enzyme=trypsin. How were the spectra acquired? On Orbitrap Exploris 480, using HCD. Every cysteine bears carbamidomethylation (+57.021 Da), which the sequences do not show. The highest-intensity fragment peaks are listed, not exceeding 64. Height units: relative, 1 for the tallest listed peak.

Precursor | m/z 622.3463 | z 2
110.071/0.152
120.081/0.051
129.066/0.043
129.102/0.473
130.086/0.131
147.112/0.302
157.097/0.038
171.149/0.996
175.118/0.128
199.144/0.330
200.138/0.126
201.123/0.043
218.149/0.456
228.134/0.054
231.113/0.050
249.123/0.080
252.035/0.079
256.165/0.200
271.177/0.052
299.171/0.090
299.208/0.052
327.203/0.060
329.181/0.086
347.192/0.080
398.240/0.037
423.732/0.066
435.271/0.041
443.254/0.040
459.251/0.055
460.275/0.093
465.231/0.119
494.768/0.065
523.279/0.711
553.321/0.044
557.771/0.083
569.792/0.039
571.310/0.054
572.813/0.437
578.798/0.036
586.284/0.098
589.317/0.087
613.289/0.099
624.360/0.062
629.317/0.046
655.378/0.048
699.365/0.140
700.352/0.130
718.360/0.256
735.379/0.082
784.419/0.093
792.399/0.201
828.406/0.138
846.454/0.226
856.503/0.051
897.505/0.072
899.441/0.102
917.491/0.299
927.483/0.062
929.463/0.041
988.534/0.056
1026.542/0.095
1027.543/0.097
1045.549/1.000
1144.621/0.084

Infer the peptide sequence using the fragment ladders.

Since the precursor at m/z 622.3463 has charge 2+, its neutral mass is 1242.678 Da.

y ladder as read from the C-terminus, with water plus a proton (19.018) as the base:
y1 147.112: +128.094 = K
y2 218.149: +71.037 = A
y3 347.192: +129.043 = E
y4 460.275: +113.083 = L/I
y5 589.317: +129.042 = E
y6 718.360: +129.043 = E
y7 846.454: +128.094 = K
y8 917.491: +71.037 = A
y9 988.534: +71.043 = A
y10 1045.549: +57.015 = G
y11 1144.621: +99.072 = V
Remaining mass between the last y ion and MH+: 99.06 = V

Reading the b ions from the N-terminus, with a proton (1.007) as the start:
b2 199.144: +198.137 = maybe V + V
b3 256.165: +57.021 = G
b4 327.203: +71.038 = A
b5 398.240: +71.037 = A
b7 655.378: +257.138 = a gap consistent with E + K, or R + T
b8 784.419: +129.041 = E
b9 897.505: +113.086 = L/I
b10 1026.542: +129.037 = E
Gap from the last b ion to MH+ - H2O: 199.13 = a gap consistent with A + K

The spectrum matches VVGAAKEEIEAK, whose calculated mass is 1242.682 Da. Telling L from I takes more than these masses.

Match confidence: very high, 99%
Fragment ions:
int(GA): 129.07
y1-H2O+: 129.10
y1-NH3+: 130.09
y1+: 147.11
int(VG): 157.10
a2+: 171.15
b2+: 199.14
y2-H2O+: 200.14
y2-NH3+: 201.12
y2+: 218.15
int(VGA): 228.13
b3+: 256.17
int(AAK): 271.18
int(VGAA): 299.17
a4+: 299.21
b4+: 327.20
y3-H2O+: 329.18
y3+: 347.19
b5+: 398.24
y7++: 423.73
y4-NH3+: 443.25
y8++: 459.25
y4+: 460.28
y9++: 494.77
y10++: 523.28
y5-H2O+: 571.31
y11++: 572.81
y5+: 589.32
b7+: 655.38
y6-H2O+: 700.35
y6+: 718.36
b8+: 784.42
y7+: 846.45
b9+: 897.51
y8+: 917.49
y9+: 988.53
b10+: 1026.54
y10-H2O+: 1027.54
y10+: 1045.55
y11+: 1144.62